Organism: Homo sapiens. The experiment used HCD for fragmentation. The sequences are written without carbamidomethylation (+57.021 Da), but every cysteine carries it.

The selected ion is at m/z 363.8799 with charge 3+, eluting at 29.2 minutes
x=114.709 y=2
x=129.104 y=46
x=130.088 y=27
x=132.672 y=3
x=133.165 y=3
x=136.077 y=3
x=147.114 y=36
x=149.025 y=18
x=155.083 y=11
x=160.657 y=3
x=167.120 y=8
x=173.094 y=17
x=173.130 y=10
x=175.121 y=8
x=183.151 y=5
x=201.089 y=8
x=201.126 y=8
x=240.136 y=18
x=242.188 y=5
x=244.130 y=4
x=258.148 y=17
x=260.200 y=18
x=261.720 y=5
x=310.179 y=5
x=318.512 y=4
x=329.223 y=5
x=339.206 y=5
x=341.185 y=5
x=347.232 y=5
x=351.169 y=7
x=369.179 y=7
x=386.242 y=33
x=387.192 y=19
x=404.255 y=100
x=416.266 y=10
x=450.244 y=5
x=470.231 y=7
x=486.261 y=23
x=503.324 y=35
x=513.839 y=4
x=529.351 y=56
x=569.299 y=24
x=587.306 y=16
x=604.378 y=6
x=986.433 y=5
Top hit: KEEVTVGSLK
ID confidence: confident, 99%
Modifications: none; Calculated mass: 1088.6077 Da; Precursor mass error: +9.3 ppm; Intensity explained: 69%
Explained peaks: 129.104 is y_1-H2O, 130.088 is y_1-NH3, 147.114 is y_1, 173.130 is internal-VT-CO, 201.126 is internal-VT, 240.136 is b_2-H2O, 242.188 is y_2-H2O, 244.130 is internal-VGS, 258.148 is b_2, 260.200 is y_2, 329.223 is y_3-H2O, 347.232 is y_3, 369.179 is b_3-H2O, 386.242 is y_4-H2O, 387.192 is b_3, 404.255 is y_4, 486.261 is b_4, 503.324 is y_5, 569.299 is b_5-H2O, 587.306 is b_5, 604.378 is y_6